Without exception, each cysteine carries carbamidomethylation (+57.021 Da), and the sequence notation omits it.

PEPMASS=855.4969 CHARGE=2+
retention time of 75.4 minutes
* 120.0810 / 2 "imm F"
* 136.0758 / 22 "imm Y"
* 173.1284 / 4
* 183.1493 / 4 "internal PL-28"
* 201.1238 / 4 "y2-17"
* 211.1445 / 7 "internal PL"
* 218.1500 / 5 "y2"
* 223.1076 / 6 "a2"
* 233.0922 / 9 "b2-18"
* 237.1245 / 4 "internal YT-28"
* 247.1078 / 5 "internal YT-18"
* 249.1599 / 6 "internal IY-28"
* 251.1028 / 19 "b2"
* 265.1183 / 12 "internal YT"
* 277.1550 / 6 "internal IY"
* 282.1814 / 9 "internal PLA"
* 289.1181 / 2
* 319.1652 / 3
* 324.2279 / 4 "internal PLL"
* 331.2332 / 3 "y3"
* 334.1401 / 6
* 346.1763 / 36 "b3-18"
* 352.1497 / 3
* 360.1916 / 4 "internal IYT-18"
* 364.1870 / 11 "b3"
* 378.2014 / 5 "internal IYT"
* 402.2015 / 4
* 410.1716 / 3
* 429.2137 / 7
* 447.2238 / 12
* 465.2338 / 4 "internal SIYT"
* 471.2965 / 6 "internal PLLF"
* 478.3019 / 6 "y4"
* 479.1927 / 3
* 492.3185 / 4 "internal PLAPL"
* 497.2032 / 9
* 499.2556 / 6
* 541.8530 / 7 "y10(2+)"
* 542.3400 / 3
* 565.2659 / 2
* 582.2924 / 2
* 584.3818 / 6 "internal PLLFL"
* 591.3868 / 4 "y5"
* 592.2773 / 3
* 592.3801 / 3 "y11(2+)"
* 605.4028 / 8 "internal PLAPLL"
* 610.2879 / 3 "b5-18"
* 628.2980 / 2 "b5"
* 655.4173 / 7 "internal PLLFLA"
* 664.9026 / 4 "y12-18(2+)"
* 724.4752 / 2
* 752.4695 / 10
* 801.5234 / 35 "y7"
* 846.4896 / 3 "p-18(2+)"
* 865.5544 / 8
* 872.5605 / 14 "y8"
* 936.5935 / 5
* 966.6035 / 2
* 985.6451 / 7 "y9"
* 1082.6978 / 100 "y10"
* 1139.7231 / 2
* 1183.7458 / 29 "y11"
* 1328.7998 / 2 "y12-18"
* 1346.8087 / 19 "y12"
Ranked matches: {"YSIYTPLAPLLFLAK": 0.99}
Formula: C86H132N16O20 | Calculated monoisotopic mass: 1708.9804 Da | Mass error: -0.7 ppm | Explained intensity: 82% | Cleavages seen: 11 of 14 | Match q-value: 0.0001 | Taxon: Synechocystis sp.

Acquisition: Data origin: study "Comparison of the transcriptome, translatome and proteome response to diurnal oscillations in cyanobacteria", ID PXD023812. The sample was sourced from Synechocystis sp. PCC 6803 substr. GT-I. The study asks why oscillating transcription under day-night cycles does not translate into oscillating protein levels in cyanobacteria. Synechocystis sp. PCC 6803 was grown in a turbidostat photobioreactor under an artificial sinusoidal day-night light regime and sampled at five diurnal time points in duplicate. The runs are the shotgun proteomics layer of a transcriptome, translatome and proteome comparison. Sample conditions: strain: PCC 6803 substrain GT-I; material: cells; medium: BG-11; setting: turbidostat photobioreactor, artificial day-night light regime, 7% CO2. The peptides come from proteins digested with trypsin. These are HCD spectra acquired on Q Exactive HF.